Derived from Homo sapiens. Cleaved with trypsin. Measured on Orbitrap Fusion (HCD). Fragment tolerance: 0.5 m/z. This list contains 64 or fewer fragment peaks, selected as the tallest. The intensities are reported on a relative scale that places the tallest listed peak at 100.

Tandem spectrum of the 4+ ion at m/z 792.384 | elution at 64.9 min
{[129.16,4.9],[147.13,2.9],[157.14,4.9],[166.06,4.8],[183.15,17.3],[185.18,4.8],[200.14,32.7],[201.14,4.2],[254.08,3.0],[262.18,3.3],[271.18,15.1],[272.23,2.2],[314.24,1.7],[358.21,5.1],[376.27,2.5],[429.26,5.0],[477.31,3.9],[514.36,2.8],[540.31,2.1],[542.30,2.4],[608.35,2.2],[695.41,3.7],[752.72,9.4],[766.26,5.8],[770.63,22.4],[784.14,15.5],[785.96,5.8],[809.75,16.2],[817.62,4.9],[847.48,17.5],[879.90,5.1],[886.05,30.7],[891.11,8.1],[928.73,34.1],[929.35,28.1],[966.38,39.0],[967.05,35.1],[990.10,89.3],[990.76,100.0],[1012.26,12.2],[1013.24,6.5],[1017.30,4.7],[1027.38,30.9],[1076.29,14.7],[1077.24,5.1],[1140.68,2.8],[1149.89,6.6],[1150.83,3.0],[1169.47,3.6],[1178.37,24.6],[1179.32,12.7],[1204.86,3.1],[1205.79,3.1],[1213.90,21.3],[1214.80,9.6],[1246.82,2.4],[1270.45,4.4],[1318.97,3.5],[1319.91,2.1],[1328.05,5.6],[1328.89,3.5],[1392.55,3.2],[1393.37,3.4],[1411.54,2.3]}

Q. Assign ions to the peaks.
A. y1 at 147.13, y2 at 262.18, y3 at 376.27, y5 at 608.35, y6 at 695.41, y14++ at 817.62, y15++ at 891.11, y17++ at 1012.26, y18++ at 1076.29, y19++ at 1149.89, y20++ at 1178.37, y21++ at 1213.90, y21+++ at 809.75, y22++ at 1270.45, y22+++ at 847.48, y24+++ at 928.73, y25+++ at 966.38, y26+++ at 990.10, b2 at 200.14, b3 at 271.18, y1-H2O at 129.16, y3-H2O at 358.21, y19-H2O++ at 1140.68, b2-NH3 at 183.15, b3-NH3 at 254.08

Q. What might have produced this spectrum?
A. {"AQALEDLAGFKELFQTRGHTEESMTNDK": 0.99}

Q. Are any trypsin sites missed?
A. n = 2; after K11 and R17.

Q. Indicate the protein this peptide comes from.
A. Proliferation marker protein Ki-67 (MKI67, P46013), residues 1582 to 1609.